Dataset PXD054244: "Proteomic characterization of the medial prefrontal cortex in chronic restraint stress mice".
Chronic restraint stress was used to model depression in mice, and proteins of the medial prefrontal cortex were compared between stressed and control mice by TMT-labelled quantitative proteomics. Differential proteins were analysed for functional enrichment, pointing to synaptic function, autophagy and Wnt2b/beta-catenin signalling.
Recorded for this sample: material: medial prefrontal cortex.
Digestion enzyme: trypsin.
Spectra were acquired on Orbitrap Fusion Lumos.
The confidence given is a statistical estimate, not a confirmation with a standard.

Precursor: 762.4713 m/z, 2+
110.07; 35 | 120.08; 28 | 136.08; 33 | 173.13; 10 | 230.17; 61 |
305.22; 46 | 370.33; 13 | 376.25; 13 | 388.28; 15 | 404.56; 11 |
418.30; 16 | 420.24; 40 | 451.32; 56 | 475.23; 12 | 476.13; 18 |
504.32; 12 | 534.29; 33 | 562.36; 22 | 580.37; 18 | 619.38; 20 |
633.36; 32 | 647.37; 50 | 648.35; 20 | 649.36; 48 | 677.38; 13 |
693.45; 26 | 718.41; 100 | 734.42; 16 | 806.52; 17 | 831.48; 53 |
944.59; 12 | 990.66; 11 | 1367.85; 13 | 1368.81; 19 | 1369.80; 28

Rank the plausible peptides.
{"[TMTpro]-DNLAILEK[TMTpro]": "99%"}

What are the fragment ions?
451.32 y(1)+, 580.37 y(2)+, 693.45 y(3)+, 806.52 y(4)+, 990.66 y(6)+, 420.24 b(1)+, 534.29 b(2)+, 647.37 b(3)+, 718.41 b(4)+, 944.59 b(6)+, 562.36 y(2)-H2O+, 619.38 a(3)+, 305.22 cleaved tag